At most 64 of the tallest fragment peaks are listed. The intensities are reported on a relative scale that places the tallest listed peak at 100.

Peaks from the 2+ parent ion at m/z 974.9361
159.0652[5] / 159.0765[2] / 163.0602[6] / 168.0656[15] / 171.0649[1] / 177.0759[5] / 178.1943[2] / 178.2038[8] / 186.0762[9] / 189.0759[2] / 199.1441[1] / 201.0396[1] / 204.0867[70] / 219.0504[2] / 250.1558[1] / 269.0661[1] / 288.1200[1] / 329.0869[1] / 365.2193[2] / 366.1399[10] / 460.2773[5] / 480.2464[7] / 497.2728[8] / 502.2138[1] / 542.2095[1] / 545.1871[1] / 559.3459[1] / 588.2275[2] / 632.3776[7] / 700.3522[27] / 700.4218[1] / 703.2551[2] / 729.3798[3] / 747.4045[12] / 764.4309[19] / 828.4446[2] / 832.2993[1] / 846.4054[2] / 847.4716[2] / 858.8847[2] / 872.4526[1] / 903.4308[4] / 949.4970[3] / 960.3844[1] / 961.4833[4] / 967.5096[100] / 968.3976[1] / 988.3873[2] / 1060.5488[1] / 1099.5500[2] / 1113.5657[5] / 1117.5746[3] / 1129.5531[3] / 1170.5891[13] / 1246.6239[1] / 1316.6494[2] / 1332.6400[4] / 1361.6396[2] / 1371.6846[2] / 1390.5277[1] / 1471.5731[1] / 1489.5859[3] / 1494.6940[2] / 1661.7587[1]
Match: SAEGGGEDEGVSDEAVKVVD
Posterior probability: 90%
Modifications: none | Elemental formula: C78H125N21O37 | Share of listed intensity explained: 9% | Cleavages seen: 10 of 19 | Organism: Physcomitrium patens | Observed mass: 1947.858 Da | Stretches of unproven order: S1-A2, G4-E7, S12-A15, K17-V18, V19-D20
Labelled peaks: 460.2773 -> y4, 559.3459 -> y5, 961.4833 -> y9, 1060.5488 -> y10, 1117.5746 -> y11, 1246.6239 -> y12, 1361.6396 -> y13, 1661.7587 -> y17, 159.0765 -> b2, 288.1200 -> b3, 588.2275 -> b7, 703.2551 -> b8, 832.2993 -> b9, 988.3873 -> b11, 1390.5277 -> b15, 1489.5859 -> b16, 858.8847 -> b18^2+, 1471.5731 -> b16-H2O

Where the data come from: Source species: Physcomitrium patens. The sample: material: gametophore; extract: endogenous peptides. Digestion: none; peptides measured without protease treatment. Acquisition details: instrument Q Exactive HF, fragmentation HCD.